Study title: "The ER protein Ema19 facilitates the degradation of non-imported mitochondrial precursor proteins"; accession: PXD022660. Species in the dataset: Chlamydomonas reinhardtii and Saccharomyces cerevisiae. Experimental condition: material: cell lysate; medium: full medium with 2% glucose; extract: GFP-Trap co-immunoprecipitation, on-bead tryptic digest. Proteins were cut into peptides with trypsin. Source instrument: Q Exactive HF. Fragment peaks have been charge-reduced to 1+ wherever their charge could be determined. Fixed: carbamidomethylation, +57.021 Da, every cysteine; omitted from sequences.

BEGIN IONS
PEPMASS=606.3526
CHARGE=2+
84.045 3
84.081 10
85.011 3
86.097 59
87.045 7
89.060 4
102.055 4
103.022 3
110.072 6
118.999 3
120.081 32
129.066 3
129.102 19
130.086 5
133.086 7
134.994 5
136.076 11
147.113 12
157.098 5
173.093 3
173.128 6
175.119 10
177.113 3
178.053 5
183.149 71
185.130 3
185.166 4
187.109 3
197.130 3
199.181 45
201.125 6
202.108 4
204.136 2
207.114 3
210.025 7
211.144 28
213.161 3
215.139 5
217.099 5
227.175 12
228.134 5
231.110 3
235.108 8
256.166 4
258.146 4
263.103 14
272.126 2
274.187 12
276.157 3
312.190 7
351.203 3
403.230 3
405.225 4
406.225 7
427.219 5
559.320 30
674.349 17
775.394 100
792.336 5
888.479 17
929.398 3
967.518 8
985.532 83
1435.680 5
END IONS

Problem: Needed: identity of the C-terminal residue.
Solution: Arginine (R).

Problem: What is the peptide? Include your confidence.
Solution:
1) IIPITDGVEVR 0.99

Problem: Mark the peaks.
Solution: imm E-18 (84.045) | imm L/I (86.097) | imm E (102.055) | int GV-28 (129.102) | int GV (157.098) | y1 (175.119) | int IP-28 (183.149) | int IT-18 (197.130) | a2 (199.181) | int IP (211.144) | int IT (215.139) | b2 (227.175) | int DGV (272.126) | y2 (274.187) | int PIT (312.190) | y3 (403.230) | int PITD (427.219) | y5 (559.320) | y6 (674.349) | y7 (775.394) | y8 (888.479) | y9-18 (967.518) | y9 (985.532)